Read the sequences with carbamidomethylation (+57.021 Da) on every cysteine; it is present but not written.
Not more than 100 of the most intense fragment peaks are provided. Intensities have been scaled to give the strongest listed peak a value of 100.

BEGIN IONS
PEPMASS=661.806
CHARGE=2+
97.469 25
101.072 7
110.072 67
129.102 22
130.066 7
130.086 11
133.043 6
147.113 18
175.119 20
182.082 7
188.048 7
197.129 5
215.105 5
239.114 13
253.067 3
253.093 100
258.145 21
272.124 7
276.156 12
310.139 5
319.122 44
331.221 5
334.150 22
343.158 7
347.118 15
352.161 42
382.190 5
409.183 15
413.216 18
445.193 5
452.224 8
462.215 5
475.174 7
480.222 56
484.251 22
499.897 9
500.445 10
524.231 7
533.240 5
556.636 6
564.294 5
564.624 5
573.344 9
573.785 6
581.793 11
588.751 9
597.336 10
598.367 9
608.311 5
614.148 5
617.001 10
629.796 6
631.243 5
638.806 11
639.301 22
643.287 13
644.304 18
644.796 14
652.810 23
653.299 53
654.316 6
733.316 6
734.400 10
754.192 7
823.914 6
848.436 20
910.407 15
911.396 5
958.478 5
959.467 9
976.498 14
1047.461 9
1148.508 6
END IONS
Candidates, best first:
* CWQNHLAHEK | confident, 99%
Modifications: only the fixed ones
Calculated mass: 1321.5986 Da
Cleavages seen: 9 of 9
Protein match: WD repeat and FYVE domain-containing protein 3 (WDFY3, Q8IZQ1)
Location: 2247-2256
Measured neutral mass: 1321.597 Da
Order taken from the database: none
Identified fragments: imm. Q = 101.072, imm. H = 110.072, y1-H2O = 129.102, y1-NH3 = 130.086, a1 = 133.043, y1 = 147.113, y2-H2O = 258.145, y2 = 276.156, a2 = 319.122, b2 = 347.118, y3 = 413.216, b3 = 475.174, y4 = 484.251, b8++ = 524.231, y9++ = 581.793, b9++ = 588.751, y5 = 597.336, parent-H2O++ = 652.810, parent-NH3++ = 653.299, y6 = 734.400, y7 = 848.436, b7 = 910.407, b7 13C = 911.396, y8-H2O = 958.478, y8-NH3 = 959.467, y8 = 976.498, b8 = 1047.461

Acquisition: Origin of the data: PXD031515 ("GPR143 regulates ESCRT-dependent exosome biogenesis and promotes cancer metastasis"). The sample originates from Homo sapiens. Mass spectrometer used: Q Exactive.